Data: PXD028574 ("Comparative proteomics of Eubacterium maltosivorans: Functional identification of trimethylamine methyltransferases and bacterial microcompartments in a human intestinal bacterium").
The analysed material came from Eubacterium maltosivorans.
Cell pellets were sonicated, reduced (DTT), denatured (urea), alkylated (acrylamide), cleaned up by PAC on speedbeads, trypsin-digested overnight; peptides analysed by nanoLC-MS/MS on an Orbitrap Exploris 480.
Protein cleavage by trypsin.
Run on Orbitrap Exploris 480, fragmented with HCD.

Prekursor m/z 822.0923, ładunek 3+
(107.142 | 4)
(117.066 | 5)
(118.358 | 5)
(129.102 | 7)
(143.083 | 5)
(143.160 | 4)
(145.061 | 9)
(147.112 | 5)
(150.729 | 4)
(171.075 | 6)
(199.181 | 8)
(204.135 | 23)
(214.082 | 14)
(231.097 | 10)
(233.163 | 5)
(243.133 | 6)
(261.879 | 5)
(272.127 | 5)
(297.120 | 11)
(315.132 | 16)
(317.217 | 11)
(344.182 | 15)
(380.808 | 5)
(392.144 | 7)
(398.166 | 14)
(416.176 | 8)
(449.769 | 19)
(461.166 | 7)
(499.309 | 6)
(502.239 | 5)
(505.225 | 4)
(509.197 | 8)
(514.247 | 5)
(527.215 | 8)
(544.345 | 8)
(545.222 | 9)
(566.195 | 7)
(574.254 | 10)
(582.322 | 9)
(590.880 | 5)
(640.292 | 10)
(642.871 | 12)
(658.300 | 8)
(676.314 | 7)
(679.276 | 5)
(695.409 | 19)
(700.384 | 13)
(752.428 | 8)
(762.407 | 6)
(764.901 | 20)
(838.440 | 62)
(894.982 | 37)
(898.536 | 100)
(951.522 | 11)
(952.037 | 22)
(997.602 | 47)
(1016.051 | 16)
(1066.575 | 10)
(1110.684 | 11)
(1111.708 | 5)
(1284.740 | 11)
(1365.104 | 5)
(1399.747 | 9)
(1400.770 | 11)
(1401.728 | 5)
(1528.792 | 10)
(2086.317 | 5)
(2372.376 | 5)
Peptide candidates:
  GSSTTELIFEDC[Propionamide]IVPKENLLGK (prob. 90%)
Mods: propionamide on C12 | Chemical formula: C108H178N26O37S | Monoisotopic mass: 2463.2567 Da | Mass error: -0.7 ppm | Backbone bonds with an ion: 16 of 21 | Observed mass: 2463.255 Da
Peak annotations:
117.066	a(2)
129.102	y(1)-H2O
145.061	b(2)
147.112	y(1)
204.135	y(2)
214.082	b(3)-H2O
231.097	TE internal
243.133	EL internal
315.132	b(4)-H2O
317.217	y(3)
344.182	TEL internal
392.144	FED internal
416.176	b(5)-H2O
449.769	y(8)(2+)
499.309	y(9)(2+)
505.225	IFED internal
544.345	y(5)
545.222	b(6)-H2O
566.195	FEDC[Propionamide] internal
582.322	PKENL internal
642.871	y(11)(2+)
658.300	b(7)-H2O
676.314	b(7)
695.409	PKENLL internal
700.384	y(12)(2+)
764.901	y(13)(2+)
838.440	y(14)(2+)
894.982	y(15)(2+)
898.536	y(8)
951.522	y(16)(2+)
997.602	y(9)
1016.051	y(17)(2+)
1066.575	y(18)(2+)
1110.684	y(10)
1284.740	y(11)
1399.747	y(12)
1528.792	y(13)